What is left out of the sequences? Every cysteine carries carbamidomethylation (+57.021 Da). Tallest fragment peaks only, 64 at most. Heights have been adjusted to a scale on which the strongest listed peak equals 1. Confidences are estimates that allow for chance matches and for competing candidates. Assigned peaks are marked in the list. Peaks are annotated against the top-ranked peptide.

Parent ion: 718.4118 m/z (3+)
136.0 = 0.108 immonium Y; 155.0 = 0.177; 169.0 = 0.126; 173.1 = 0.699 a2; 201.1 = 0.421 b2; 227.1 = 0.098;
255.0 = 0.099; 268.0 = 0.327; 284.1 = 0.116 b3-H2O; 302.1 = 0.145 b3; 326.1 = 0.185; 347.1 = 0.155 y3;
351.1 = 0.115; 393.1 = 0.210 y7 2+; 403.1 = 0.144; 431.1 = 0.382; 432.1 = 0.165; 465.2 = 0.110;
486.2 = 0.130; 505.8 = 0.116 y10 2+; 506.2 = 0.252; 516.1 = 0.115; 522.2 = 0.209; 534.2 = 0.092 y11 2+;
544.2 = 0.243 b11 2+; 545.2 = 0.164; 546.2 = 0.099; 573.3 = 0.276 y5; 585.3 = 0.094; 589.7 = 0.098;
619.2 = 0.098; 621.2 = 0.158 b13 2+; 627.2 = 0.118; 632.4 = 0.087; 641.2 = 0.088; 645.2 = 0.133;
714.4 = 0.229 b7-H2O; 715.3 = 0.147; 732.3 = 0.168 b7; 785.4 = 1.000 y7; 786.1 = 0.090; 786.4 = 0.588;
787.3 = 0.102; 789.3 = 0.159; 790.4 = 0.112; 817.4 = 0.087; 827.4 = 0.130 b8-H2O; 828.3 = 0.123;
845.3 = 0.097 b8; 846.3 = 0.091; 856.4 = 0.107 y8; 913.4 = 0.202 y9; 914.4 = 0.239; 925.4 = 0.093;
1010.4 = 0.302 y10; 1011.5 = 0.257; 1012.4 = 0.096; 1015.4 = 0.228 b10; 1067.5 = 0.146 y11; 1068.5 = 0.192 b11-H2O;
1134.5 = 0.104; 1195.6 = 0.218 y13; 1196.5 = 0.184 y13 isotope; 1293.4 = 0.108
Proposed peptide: SLTPAVYILGAGPGAPDLLTVK
Assignment confidence: high
Alternatives: -
PTMs: none
Formula: C100H165N23O29
Error: -0.4 ppm
Matched intensity: 50%
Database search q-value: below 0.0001
Organism: Trichodesmium erythraeum
Order not shown by the fragments: S1-L2, P4-Y7, P16-D17, T20-K22

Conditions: Taxon: Trichodesmium erythraeum IMS101. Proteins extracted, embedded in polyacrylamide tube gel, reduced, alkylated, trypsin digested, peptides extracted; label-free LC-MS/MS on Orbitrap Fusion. The peptides result from digestion with trypsin. Instrument for these spectra: Orbitrap Fusion. Fragments were measured at unit resolution, so match them within 0.5 m/z.